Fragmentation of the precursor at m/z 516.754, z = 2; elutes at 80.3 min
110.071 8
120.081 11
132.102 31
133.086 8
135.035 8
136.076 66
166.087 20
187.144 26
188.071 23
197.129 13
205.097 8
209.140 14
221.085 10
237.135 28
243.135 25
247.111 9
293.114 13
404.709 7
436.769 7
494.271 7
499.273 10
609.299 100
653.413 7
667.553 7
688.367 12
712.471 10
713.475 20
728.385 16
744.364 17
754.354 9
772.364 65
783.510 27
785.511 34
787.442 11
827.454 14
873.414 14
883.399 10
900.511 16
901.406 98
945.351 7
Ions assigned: y1 (132.102), b2 (237.135), b5 (494.271), b6 (609.299), b7 (772.364), b8 (901.406), y2-H2O (243.135), b7-H2O (754.354), b8-H2O (883.399), a2 (209.140), a7 (744.364), a8 (873.414), YE internal (293.114), imm H (110.071), imm Y (136.076)
Best match: HVSLGDYEI
Est. probability: 0.98
Could also be: -
PTMs: none
Elemental formula: C46H69N11O16
Calculated monoisotopic mass: 1031.4924 Da
Share of listed intensity explained: 60%
Cleavages seen: 5 of 8
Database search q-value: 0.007
Taxon: Homo sapiens
Precursor neutral mass: 1031.493 Da
Order not shown by the fragments: H1-V2, S3-G5

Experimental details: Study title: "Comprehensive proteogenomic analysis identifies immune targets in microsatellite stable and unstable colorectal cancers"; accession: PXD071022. The sample was sourced from Homo sapiens. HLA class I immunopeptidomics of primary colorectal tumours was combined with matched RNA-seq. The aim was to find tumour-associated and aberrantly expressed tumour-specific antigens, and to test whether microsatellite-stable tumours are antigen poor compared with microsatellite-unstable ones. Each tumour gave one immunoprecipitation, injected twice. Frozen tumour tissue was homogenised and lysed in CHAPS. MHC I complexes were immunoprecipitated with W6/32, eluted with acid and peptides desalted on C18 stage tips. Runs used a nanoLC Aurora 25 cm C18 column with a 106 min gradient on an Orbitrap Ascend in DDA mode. Experimental condition: material: primary tumor tissue (colon); clinical group: mucinous adenocarcinoma; extract: HLA class I peptides (W6/32 immunoprecipitation). Data were acquired on peptides that had not been treated with a protease. Measured on Orbitrap Ascend.